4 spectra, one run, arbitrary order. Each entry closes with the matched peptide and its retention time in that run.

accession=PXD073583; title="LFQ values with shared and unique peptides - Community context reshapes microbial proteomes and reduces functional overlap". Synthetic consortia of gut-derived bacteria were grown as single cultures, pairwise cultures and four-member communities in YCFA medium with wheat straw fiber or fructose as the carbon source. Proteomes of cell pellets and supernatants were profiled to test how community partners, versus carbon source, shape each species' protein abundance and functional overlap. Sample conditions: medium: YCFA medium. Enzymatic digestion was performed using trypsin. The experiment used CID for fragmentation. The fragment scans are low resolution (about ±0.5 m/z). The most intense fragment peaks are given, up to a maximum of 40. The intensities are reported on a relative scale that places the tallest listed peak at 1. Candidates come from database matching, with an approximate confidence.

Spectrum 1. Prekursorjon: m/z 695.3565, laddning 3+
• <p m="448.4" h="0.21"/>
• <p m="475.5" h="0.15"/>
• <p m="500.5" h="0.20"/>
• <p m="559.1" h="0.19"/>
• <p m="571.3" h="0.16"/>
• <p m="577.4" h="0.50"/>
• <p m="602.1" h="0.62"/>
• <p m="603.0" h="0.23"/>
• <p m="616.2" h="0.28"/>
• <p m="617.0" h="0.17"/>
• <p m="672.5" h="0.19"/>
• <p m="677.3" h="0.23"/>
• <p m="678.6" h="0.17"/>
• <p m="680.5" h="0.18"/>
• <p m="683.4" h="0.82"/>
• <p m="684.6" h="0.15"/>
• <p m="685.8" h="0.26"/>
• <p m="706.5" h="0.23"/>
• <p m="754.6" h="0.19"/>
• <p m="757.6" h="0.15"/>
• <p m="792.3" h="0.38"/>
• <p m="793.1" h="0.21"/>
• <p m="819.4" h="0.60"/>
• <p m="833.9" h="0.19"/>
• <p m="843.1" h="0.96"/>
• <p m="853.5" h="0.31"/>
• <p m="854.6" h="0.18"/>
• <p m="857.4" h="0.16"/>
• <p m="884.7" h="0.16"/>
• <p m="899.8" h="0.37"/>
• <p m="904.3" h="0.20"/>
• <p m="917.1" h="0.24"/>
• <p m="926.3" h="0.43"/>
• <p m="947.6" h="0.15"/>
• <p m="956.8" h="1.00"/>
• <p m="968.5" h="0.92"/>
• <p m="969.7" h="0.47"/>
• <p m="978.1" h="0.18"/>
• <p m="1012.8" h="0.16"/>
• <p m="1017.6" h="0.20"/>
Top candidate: ATNINKPDYVDYLETLSK
Assignment confidence: firm, 99%
Other candidates: -
Peak labels:
448.4: y4
577.4: y5
853.5: y7
968.5: y8
843.1: y14^2+
899.8: y15^2+
956.8: y16^2+
1017.6: b9
559.1: b10^2+
754.6: b13^2+
926.3: b16^2+
947.6: y16-18^2+
917.1: b16-18^2+
616.2: b11^2+ or y10^2+
854.6: y7 isotope
Retention time: 65.1 min

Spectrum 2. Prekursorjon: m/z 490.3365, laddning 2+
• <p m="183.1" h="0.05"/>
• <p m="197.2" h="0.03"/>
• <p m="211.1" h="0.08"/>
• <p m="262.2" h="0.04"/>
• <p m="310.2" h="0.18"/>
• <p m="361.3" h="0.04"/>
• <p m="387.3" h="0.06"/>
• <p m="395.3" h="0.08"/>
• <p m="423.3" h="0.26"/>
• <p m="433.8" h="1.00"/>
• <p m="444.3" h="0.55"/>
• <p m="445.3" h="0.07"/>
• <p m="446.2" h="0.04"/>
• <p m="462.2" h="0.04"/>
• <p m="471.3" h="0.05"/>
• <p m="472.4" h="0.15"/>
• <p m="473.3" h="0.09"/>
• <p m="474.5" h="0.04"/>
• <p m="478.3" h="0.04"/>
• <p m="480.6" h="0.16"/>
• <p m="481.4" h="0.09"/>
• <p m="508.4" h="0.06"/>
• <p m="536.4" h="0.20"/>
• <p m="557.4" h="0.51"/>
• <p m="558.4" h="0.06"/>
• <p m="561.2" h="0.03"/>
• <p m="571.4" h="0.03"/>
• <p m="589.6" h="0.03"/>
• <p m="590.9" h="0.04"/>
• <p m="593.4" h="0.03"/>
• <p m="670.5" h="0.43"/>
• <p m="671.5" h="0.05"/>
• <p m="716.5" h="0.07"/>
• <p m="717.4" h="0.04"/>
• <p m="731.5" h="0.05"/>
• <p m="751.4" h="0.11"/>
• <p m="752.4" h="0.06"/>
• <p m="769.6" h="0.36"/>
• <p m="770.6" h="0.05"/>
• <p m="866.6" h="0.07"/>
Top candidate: LPVLIGIVR
Assignment confidence: firm, 99%
Other candidates: -
Peak labels:
387.3: y3
444.3: y4
557.4: y5
670.5: y6
769.6: y7
866.6: y8
433.8: y8^2+
211.1: b2
310.2: b3
423.3: b4
536.4: b5
593.4: b6
183.1: a2
395.3: a4
508.4: a5
445.3: y4 isotope
558.4: y5 isotope
671.5: y6 isotope
770.6: y7 isotope
Retention time: 61.9 min

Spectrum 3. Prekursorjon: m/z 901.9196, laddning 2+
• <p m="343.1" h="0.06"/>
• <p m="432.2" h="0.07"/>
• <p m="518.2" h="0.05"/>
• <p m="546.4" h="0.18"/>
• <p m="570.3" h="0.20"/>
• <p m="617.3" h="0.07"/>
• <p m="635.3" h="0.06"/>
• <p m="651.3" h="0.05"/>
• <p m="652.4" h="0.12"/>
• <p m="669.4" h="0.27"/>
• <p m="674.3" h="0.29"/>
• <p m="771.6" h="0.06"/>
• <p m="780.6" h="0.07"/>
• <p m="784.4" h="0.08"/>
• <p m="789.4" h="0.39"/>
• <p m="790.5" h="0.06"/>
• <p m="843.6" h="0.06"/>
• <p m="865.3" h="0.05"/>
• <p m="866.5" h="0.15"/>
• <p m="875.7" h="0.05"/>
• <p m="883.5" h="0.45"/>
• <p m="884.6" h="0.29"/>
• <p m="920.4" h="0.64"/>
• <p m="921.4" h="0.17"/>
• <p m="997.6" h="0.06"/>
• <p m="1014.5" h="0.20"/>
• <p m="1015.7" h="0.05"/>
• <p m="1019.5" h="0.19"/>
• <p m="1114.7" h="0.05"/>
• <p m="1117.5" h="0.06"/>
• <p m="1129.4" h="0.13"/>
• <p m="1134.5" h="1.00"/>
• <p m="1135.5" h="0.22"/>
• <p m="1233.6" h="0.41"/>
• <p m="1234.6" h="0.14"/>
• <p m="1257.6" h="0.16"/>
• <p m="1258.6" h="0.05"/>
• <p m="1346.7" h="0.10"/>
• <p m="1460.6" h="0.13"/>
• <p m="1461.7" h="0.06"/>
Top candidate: DQVNLVDVMDGANGAER
Assignment confidence: firm, 99%
Other candidates: -
Peak labels:
432.2: y4
546.4: y5
617.3: y6
674.3: y7
789.4: y8
920.4: y9
1019.5: y10
1134.5: y11
1233.6: y12
1346.7: y13
1460.6: y14
780.6: y15^2+
343.1: b3
570.3: b5
669.4: b6
784.4: b7
883.5: b8
1014.5: b9
1129.4: b10
1257.6: b12
1117.5: y11-17
771.6: y15-18^2+
651.3: b6-18
652.4: b6-17
866.5: b8-17
997.6: b9-17
790.5: y8 isotope
884.6: b8 isotope
921.4: y9 isotope
1015.7: b9 isotope
1135.5: y11 isotope
1234.6: y12 isotope
1258.6: b12 isotope
1461.7: y14 isotope
Retention time: 67.6 min

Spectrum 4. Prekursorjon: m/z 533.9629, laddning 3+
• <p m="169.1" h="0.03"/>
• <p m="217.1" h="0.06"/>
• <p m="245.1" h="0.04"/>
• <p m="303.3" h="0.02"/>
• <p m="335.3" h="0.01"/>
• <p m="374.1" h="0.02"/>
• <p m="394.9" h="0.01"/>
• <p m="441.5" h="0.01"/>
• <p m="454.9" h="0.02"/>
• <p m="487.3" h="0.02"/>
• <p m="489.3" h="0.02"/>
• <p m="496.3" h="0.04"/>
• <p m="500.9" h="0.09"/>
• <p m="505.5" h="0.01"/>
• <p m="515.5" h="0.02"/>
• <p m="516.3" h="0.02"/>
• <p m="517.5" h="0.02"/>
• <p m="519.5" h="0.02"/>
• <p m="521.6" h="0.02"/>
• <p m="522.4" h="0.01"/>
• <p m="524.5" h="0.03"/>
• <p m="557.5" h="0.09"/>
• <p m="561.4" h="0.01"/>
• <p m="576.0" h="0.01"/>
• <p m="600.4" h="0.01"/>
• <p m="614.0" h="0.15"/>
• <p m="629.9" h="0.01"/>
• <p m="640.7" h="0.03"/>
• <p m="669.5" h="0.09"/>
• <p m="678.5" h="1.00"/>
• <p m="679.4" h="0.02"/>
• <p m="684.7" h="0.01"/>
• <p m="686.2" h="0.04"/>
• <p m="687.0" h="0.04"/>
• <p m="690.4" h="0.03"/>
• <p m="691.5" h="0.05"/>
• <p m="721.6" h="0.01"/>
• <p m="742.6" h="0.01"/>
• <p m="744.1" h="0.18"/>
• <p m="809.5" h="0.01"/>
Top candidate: IMEILPDGSLIDKR
Assignment confidence: firm, 99%
Other candidates: -
Peak labels:
500.9: y9^2+
557.5: y10^2+
614.0: y11^2+
678.5: y12^2+
744.1: y13^2+
496.3: y13^3+
245.1: b2
374.1: b3
217.1: a2
669.5: y12-18^2+ or a6
Retention time: 59.0 min